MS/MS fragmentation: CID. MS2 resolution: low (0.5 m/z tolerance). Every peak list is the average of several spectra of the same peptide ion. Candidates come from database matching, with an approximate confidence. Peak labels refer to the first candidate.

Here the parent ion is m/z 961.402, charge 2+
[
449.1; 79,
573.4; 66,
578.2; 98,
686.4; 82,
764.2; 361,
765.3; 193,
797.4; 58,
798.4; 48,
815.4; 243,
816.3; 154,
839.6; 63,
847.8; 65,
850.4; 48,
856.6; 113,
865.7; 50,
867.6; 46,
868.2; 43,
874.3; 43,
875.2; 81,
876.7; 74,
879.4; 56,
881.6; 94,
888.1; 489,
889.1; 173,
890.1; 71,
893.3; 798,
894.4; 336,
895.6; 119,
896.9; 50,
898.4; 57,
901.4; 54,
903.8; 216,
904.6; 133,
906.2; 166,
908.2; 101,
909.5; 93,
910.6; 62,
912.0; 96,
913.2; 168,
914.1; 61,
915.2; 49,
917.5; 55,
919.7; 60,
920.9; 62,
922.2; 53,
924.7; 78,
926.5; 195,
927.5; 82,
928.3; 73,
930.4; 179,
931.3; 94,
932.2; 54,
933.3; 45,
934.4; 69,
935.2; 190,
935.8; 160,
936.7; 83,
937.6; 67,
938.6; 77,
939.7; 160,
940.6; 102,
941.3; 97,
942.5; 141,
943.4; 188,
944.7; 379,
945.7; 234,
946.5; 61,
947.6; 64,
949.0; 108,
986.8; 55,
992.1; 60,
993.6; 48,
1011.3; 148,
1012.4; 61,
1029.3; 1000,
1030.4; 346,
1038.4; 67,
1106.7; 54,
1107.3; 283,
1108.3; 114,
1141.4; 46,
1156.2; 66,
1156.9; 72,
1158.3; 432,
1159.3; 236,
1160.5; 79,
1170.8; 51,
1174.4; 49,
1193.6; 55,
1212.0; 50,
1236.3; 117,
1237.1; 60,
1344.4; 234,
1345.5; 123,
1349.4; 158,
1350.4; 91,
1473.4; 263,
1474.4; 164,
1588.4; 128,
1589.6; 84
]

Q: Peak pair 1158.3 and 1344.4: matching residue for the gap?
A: Observed 186.1, residue mass 186.1, matched to tryptophan (W).

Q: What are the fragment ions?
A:
* 449.1 = y3
* 578.2 = y4
* 764.2 = y5
* 893.3 = y6
* 992.1 = y7
* 1107.3 = y8
* 1236.3 = y9
* 1349.4 = y10
* 686.4 = b7
* 815.4 = b8
* 930.4 = b9
* 1029.3 = b10
* 1158.3 = b11
* 1344.4 = b12
* 1473.4 = b13
* 1588.4 = b14
* 875.2 = y6-H2O
* 797.4 = b8-H2O
* 1011.3 = b10-H2O
* 765.3 = y5 13C
* 816.3 = b8 13C
* 894.4 = y6 13C
* 931.3 = b9 13C
* 1012.4 = b10-H2O 13C
* 1030.4 = b10 13C
* 1108.3 = y8 13C
* 1159.3 = b11 13C
* 1345.5 = b12 13C
* 1350.4 = y10 13C
* 1474.4 = b13 13C
* 1589.6 = b14 13C

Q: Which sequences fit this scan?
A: VEASGELEDVEWEDWE, firm, 99%

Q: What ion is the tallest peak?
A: Peak at m/z 1029.3, assigned b10: the first 10 residues (VEASGELEDV), charge 1+.

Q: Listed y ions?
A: y3, y4, y5, y6, y7, y8, y9 and y10.

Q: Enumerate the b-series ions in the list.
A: b7, b8, b9, b10, b11, b12, b13 and b14.